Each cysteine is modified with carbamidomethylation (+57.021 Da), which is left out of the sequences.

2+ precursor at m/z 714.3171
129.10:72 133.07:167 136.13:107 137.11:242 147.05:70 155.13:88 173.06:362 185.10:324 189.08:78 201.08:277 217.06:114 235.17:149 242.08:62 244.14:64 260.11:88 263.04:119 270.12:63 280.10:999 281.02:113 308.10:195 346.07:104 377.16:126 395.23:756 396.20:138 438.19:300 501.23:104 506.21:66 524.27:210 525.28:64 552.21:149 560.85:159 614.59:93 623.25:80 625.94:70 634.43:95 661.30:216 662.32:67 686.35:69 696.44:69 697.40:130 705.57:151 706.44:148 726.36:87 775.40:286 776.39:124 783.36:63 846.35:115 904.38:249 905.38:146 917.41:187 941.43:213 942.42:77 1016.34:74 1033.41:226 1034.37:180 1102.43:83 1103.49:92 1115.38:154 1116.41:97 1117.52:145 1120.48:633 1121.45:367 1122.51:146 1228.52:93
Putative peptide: CFSEENHEPLR(+10)
Match probability: 99%
Modified residues: a heavy SILAC label on R11
Molecular formula: C53[13C]6H88N14[15N]4O21S
Intensity explained: 53%
Protein's organism: Homo sapiens
Measured neutral mass: 1426.620 Da
Order not shown by the fragments: S3-E5, P9-L10
Peaks accounted for:
129.10 72 ?
133.07 167 a1
136.13 107 ?
137.11 242 ?
147.05 70 ?
155.13 88 ?
173.06 362 ?
185.10 324 y1
189.08 78 ?
201.08 277 ?
217.06 114 ?
235.17 149 ?
242.08 62 ?
244.14 64 ?
260.11 88 ?
263.04 119 ?
270.12 63 ?
280.10 999 a2
281.02 113 ?
308.10 195 b2
346.07 104 ?
377.16 126 b3-H2O or y3-H2O
395.23 756 y3
396.20 138 y3+i
438.19 300 ?
501.23 104 ?
506.21 66 ?
524.27 210 y4
525.28 64 y4+i
552.21 149 ?
560.85 159 y9(2+)
614.59 93 ?
623.25 80 ?
625.94 70 ?
634.43 95 y10(2+)
661.30 216 y5
662.32 67 y5+i
686.35 69 ?
696.44 69 ?
697.40 130 ?
705.57 151 parent-H2O(2+)
706.44 148 ?
726.36 87 ?
775.40 286 y6
776.39 124 y6+i
783.36 63 ?
846.35 115 ?
904.38 249 y7 or b7
905.38 146 ?
917.41 187 ?
941.43 213 ?
942.42 77 ?
1016.34 74 b8-NH3
1033.41 226 y8 or b8
1034.37 180 ?
1102.43 83 a9 or y9-H2O
1103.49 92 y9-NH3
1115.38 154 ?
1116.41 97 ?
1117.52 145 ?
1120.48 633 y9
1121.45 367 y9+i
1122.51 146 ?
1228.52 93 ?

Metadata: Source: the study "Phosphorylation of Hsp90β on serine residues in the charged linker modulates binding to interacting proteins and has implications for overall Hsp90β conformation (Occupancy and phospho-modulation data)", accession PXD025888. Material from Homo sapiens was analysed. What were the spectra measured on? Orbitrap Fusion. Expect fragment mass errors of up to 0.5 m/z.